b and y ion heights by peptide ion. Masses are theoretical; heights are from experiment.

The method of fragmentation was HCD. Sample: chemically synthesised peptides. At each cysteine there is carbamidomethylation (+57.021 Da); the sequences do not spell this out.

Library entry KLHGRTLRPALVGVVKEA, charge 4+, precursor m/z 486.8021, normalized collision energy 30
219.098, int 19 "y2"
242.186, int 10 "b2"
347.193, int 33 "y3"
415.263, int 10 "b11(3+)"
446.261, int 24 "y4"
448.286, int 19 "b12(3+)"
467.293, int 33 "b13(3+)"
500.316, int 19 "b14(3+)"
522.654, int 10 "y15(3+)"
533.339, int 10 "b15(3+)"
545.329, int 5 "y5"
568.341, int 76 "y16(3+)"
602.351, int 29 "y6"
606.035, int 100 "y17(3+)"
622.391, int 33 "b11(2+)"
671.925, int 10 "b12(2+)"
700.436, int 81 "b13(2+)"
749.970, int 90 "b14(2+)"
799.504, int 71 "b15(2+)"

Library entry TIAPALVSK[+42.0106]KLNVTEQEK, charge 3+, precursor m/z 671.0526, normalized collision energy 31
147.113, int 5 "y1"
215.139, int 61 "b2"
276.155, int 4 "y2"
286.176, int 13 "b3"
404.214, int 6 "y3"
533.257, int 6 "y4"
544.801, int 2 "y9(2+)"
629.854, int 7 "y10(2+)"
634.304, int 17 "y5"
673.370, int 34 "y11(2+)"
722.904, int 40 "y12(2+)"
733.373, int 7 "y6"
779.446, int 42 "y13(2+)"
814.965, int 36 "y14(2+)"
847.416, int 17 "y7"
863.491, int 94 "y15(2+)"
899.009, int 100 "y16(2+)"
960.500, int 19 "y8"
1088.595, int 15 "y9"
1258.700, int 6 "y10"
1345.732, int 20 "y11"
1444.801, int 9 "y12"

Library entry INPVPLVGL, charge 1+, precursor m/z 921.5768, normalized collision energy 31
189.123, int 2 "y2"
228.134, int 59 "b2"
288.192, int 18 "y3"
325.187, int 35 "b3"
401.276, int 2 "y4"
424.255, int 19 "b4"
498.329, int 100 "y5"
521.308, int 3 "b5"
634.392, int 7 "b6"
694.450, int 9 "y7"
733.461, int 3 "b7"

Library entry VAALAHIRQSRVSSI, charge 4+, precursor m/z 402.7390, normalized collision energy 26
110.071, int 1 "imm H"
132.102, int 6 "y1"
171.113, int 10 "b2"
219.134, int 1 "y2"
242.150, int 2 "b3"
394.895, int 9 "y10(3+)"
418.574, int 13 "y11(3+)"
456.269, int 37 "y12(3+)"
466.767, int 6 "y8(2+)"
479.948, int 67 "y13(3+)"
492.951, int 6 "b14(3+)"
503.627, int 100 "y14(3+)"
523.309, int 14 "y9(2+)"
524.307, int 1 "b10(2+)"
591.839, int 32 "y10(2+)"
627.357, int 92 "y11(2+)"
683.899, int 69 "y12(2+)"
719.418, int 15 "y13(2+)"

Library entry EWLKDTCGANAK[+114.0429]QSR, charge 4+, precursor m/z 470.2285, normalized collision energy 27
175.119, int 11 "y1"
262.151, int 36 "y2"
316.129, int 5 "b2"
316.677, int 11 "y4(2+)"
352.196, int 28 "y5(2+)"
369.177, int 9 "y9(3+)"
390.210, int 100 "y3"
409.217, int 30 "y6(2+)"
429.213, int 3 "b3"
441.202, int 10 "y11(3+)"
444.736, int 23 "y7(2+)"
473.247, int 58 "y8(2+)"
483.900, int 65 "y12(3+)"
521.595, int 68 "y13(3+)"
531.240, int 3 "b9(2+)"
553.262, int 35 "y9(2+)"
583.621, int 5 "y14(3+)"
603.786, int 9 "y10(2+)"
632.347, int 36 "y4"
661.299, int 19 "y11(2+)"
703.385, int 30 "y5"
725.347, int 11 "y12(2+)"
773.383, int 7 "b6"
817.427, int 19 "y6"
888.465, int 3 "y7"
945.486, int 4 "y8"